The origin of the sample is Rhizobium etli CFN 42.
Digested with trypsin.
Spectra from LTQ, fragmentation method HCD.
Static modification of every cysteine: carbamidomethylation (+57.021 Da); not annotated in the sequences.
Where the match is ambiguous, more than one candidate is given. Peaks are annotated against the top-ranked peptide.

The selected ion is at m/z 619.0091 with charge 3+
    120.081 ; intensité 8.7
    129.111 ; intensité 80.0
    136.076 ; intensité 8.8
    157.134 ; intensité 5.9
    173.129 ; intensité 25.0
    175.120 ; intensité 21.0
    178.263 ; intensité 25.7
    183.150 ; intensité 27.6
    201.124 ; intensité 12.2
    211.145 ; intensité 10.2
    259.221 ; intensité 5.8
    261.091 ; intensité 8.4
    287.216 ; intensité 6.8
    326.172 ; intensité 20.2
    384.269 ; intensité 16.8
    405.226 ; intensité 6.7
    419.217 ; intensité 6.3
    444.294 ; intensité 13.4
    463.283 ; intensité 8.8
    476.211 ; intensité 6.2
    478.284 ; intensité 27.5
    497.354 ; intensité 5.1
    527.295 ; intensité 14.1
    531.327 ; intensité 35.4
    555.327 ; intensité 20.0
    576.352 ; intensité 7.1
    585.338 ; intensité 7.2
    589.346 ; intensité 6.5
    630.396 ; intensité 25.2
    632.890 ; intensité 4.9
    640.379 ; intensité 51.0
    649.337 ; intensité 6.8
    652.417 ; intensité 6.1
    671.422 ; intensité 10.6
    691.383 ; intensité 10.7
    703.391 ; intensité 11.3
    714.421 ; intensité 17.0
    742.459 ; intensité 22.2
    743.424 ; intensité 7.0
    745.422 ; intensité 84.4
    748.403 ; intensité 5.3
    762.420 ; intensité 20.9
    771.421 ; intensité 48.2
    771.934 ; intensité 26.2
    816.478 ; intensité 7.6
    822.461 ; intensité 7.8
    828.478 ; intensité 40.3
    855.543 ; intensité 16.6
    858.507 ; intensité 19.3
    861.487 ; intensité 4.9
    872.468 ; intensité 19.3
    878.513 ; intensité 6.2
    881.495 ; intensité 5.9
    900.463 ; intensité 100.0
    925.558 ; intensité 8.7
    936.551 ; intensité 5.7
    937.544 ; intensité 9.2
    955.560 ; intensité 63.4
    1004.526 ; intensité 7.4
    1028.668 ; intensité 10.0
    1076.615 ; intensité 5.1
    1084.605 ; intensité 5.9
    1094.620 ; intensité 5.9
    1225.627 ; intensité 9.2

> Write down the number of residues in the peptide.
16 amino acid residues.

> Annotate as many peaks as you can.
ion	m/z
y1	175.120
internal PI-CO	183.150
internal PI	211.145
internal ME	261.091
internal PID	326.172
y4	444.294
y9++	478.284
b4	527.295
y5	531.327
y6	630.396
b5	640.379
a6	743.424
y7	745.422
b6	771.421
y8	858.507
a7	872.468
b7	900.463
y9-H2O	937.544
y9	955.560
y10	1084.605
b10	1225.627

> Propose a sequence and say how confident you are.
RQELLMEPIDVSGLVR 99%

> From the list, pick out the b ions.
b4, b5, b6, b7 and b10.